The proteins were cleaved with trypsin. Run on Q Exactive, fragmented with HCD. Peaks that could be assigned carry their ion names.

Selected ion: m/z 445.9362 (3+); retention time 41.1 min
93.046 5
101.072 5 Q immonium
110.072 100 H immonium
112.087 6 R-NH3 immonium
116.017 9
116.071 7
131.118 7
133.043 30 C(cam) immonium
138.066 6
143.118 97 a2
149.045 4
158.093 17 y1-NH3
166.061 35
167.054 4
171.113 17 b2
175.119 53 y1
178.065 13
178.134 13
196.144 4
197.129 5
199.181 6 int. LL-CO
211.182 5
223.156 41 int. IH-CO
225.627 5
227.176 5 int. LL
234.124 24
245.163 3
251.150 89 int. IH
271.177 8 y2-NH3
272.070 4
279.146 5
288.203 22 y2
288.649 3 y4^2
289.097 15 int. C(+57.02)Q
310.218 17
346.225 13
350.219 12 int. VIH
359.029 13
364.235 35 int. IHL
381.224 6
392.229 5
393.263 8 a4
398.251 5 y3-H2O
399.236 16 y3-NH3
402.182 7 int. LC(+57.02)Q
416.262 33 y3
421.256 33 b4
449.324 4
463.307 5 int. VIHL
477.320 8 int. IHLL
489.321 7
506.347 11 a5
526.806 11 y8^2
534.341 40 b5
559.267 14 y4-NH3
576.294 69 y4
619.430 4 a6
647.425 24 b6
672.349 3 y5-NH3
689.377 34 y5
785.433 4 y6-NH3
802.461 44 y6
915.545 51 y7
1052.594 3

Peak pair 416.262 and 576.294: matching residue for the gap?
Here the gap is 160.032, a match for cysteine (C) with carbamidomethylation with its residue mass of 160.031.

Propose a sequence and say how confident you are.
AVIHLLLC(+57.02)QLR
Probability: 0.99

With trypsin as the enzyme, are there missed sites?
Missed cleavages: none.

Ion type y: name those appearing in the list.
y1, y2, y3, y4, y5, y6, y7 and y8.